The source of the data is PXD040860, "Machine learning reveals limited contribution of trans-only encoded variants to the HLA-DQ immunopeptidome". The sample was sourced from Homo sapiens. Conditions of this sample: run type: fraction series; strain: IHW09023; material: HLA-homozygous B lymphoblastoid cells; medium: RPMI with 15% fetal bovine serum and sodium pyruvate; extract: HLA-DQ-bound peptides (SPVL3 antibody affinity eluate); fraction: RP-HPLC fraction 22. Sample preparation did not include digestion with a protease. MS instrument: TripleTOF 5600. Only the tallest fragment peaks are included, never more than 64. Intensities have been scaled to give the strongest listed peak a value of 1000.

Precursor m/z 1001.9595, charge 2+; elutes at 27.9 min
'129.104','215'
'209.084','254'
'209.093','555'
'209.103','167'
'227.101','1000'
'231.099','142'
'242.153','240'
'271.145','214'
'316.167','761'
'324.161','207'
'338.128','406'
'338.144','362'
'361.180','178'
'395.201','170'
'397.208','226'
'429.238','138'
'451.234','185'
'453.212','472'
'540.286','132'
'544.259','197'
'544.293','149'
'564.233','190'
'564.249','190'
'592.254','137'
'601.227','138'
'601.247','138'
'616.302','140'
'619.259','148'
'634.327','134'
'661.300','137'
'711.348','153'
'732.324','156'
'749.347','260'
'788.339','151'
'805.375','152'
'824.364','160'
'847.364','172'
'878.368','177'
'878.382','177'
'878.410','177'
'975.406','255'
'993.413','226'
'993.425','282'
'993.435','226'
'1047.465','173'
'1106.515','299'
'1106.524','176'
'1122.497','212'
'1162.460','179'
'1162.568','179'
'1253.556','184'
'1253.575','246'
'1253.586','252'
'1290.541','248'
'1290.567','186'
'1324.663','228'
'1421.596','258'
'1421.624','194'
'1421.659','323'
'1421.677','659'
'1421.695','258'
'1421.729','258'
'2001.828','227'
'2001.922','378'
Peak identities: b2-H2O (209.093), b2 (227.101), y2-H2O (242.153), int(PAF) (316.167), int(PEP) (324.161), b3-H2O (338.128), b4 (453.212), b5-H2O (564.233), y5-H2O (616.302), y5 (634.327), b6-H2O (661.300), y12++ (711.348), b7-H2O (732.324), y6 (749.347), y14++ (824.364), y7 (878.382), y8-H2O (975.406), y8 (993.425), precursor-NH3++ (993.435), y9 (1106.515), y10 (1253.575), y12 (1421.659)
Putative peptide: EPEPEPAFIDEDKMDQL, high
Modified residues: none
Theoretical neutral mass: 2001.8877 Da
Matched intensity: 44%
Bond coverage: 10 of 16
Taxon: Homo sapiens
Order not shown by the fragments: E1-P2, P6-A7, K13-L17